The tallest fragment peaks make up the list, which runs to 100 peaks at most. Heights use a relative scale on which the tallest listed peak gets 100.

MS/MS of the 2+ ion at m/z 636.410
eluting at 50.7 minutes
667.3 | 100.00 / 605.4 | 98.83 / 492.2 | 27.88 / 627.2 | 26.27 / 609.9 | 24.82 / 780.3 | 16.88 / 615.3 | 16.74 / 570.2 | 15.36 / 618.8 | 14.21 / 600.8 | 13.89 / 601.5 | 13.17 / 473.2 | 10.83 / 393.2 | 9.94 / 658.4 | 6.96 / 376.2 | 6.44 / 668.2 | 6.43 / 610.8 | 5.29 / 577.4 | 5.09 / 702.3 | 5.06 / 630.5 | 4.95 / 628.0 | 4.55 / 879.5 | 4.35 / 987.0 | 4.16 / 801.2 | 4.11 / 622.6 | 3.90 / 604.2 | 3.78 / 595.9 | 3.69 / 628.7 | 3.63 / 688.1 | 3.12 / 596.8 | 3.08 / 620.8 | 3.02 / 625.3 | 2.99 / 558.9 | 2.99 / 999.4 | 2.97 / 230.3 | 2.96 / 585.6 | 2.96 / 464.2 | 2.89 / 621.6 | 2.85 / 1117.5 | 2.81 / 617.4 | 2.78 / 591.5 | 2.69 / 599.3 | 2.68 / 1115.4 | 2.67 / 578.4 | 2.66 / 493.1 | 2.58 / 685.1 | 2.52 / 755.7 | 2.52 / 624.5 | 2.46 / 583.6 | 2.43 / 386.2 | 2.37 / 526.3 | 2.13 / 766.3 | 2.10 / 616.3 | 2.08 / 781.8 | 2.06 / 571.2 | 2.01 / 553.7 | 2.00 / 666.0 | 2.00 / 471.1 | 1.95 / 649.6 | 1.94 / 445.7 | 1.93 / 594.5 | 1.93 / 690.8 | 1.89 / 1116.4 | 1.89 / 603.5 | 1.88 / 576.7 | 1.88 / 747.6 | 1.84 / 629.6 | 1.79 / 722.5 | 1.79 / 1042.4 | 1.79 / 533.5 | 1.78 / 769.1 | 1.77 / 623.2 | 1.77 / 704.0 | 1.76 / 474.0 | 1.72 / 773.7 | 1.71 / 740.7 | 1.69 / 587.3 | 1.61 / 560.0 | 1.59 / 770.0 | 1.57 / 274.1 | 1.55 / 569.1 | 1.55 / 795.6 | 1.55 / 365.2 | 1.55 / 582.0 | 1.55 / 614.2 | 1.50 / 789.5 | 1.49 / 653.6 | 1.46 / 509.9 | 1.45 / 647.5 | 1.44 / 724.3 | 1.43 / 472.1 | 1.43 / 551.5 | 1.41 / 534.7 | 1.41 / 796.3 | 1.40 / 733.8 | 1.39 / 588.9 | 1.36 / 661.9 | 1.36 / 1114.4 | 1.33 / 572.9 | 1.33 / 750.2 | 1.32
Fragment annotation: 376.2 -> y1, 473.2 -> y2, 570.2 -> y3, 667.3 -> y4, 780.3 -> y5, 879.5 -> y6, 393.2 -> b1, 492.2 -> b2, 605.4 -> b3, 702.3 -> b4, 464.2 -> a2, 577.4 -> a3, 627.2 -> precursor-H2O^2+, 474.0 -> y2 M+1, 493.1 -> b2 M+1, 571.2 -> y3 M+1, 668.2 -> y4 M+1
Proposed peptide: (tmt)-YVLPPPK(tmt)
Certainty: near certain, 99%
Lower-ranked matches: -
Modifications: a TMT 6/10/11-plex tag on the N-terminus and a TMT 6/10/11-plex tag on K7; Formula: C57[13C]8H104N10[15N]2O13; Calculated mass: 1270.8055 Da; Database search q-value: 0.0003

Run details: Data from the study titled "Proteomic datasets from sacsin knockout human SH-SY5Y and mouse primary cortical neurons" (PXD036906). Source organism: Mus musculus. The digest was prepared with trypsin. Fragmentation used: CID. Fragment tolerance: 0.5 m/z.